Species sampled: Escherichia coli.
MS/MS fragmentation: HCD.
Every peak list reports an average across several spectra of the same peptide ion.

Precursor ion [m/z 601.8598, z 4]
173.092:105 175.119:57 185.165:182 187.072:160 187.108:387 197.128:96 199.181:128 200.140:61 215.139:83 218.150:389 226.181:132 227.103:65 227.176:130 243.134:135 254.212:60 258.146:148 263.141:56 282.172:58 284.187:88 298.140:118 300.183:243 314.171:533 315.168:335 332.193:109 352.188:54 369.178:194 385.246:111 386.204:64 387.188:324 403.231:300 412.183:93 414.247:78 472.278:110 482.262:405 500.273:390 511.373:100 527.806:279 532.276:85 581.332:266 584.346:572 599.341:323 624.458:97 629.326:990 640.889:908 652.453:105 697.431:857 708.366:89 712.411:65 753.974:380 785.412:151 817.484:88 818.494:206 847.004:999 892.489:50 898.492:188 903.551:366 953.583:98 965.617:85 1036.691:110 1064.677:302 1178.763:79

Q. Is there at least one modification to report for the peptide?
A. No, none to report.

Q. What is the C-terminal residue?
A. K, that is, lysine.

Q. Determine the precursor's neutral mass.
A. 2403.410 Da, from (m/z − 1.00728) × 4.

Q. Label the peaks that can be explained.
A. 218.150 is y2; 332.193 is y3; 403.231 is y4; 532.276 is y5; 629.326 is y6; 315.168 is y6 2+; 785.412 is y8; 527.806 is y10 2+; 584.346 is y11 2+; 640.889 is y12 2+; 697.431 is y13 2+; 753.974 is y14 2+; 818.494 is y15 2+; 847.004 is y16 2+; 903.551 is y17 2+; 187.108 is b2; 258.146 is b3; 387.188 is b4; 500.273 is b5; 599.341 is b6; 898.492 is b9; 200.140 is y2-H2O; 386.204 is y4-NH3; 369.178 is b4-H2O; 482.262 is b5-H2O; 581.332 is b6-H2O; 472.278 is a5; 187.072 is internal-GE; 197.128 is internal-VP; 199.181 is internal-LL-CO; 215.139 is internal-EL-CO; 227.103 is internal-PE; 227.176 is internal-LL; 243.134 is internal-EL; 298.140 is internal-PEA; 314.171 is internal-AEL; 412.183 is internal-PEAN

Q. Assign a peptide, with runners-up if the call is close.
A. SVAELVIGELLLLLRGVPEANAK
Assignment confidence: firm, 99%

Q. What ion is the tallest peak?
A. m/z 847.004 represents y16 2+, namely the last 16 residues (GELLLLLRGVPEANAK), charge 2+.

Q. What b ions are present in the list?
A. b2, b3, b4, b5, b6 and b9.

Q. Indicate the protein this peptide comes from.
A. D-3-phosphoglycerate dehydrogenase (serA, P0A9T0), residues 111 to 133.

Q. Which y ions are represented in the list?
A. y2, y3, y4, y5, y6, y8, y10, y11, y12, y13, y14, y15, y16 and y17.